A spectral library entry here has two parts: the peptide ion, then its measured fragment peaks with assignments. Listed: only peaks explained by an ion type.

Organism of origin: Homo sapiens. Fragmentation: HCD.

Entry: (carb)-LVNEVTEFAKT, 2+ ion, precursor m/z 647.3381
120.066(3.4) <y1>
120.081(4.1) <imm F>
129.103(100.0) <a1>
157.098(67.5) <b1>
186.124(3.0) <int(VN-28)>
200.139(4.6) <int(AK)>
201.124(2.9) <int(VT)>
214.119(14.0) <int(VN)>
216.098(2.6) <int(NE-28)>
228.172(2.6) <a2>
231.098(3.5) <int(TE)>
244.093(16.5) <int(NE)>
248.160(13.6) <y2>
256.166(13.1) <b2>
319.197(2.5) <y3>
343.161(18.9) <int(VNE)>
378.165(4.8) <int(TEF)>
449.203(3.6) <int(TEFA)>
466.263(2.3) <y4>
499.251(5.1) <b4>
696.351(3.3) <y6>
795.425(4.7) <y7>
1038.497(9.0) <y9>
Probability: 99%